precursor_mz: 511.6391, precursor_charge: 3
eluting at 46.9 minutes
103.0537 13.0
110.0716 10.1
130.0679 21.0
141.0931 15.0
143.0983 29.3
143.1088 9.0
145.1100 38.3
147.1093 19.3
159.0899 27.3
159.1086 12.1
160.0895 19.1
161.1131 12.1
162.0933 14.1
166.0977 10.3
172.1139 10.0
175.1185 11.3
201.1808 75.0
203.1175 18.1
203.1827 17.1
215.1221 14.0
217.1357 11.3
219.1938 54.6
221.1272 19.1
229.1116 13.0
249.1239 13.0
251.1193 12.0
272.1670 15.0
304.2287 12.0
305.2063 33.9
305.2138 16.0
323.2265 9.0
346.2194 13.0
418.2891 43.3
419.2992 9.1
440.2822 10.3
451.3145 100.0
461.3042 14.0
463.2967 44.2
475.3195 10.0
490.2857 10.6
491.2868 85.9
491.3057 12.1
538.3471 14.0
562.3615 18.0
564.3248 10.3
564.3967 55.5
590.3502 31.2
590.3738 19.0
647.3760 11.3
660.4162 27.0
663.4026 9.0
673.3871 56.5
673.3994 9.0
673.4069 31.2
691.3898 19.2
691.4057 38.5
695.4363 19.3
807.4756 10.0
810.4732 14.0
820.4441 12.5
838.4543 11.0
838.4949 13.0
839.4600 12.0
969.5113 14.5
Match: (+304.21)-WVTFMLK(+304.21) [almost certain, 99%]
Modifications: an iTRAQ 8-plex tag on the N-terminus and an iTRAQ 8-plex tag on K7
Elemental formula: C60[13C]14H117N15[15N]2O15S
Monoisotopic mass: 1531.9046 Da
Precursor error: -6.0 ppm
Intensity explained: 35%
Source protein: Myoferlin (Myof, Q69ZN7)
Organism: Mus musculus
Interpreted peaks:
imm W	159.0899
y(1)	451.3145
a(1)	463.2967
b(1)	491.2868
a(2)	562.3615
y(2)	564.3967
b(2)	590.3502
a(3)	663.4026
b(3)-H2O	673.3871
b(3)	691.4057
y(3)	695.4363
b(5)	969.5113

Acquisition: The material is from Mus musculus. Sample details: material: cultured fibroblast cells; time: 24 h treatment; medium: DMEM with 10% fetal bovine serum; mixed in run: normal NIH-3T3 and Ras-transformed NIH-3T3 cells treated with vehicle (DMSO), geldanamycin, PU-H71 or pochoxime A. The proteins had been digested by trypsin. Measured on TripleTOF 5600.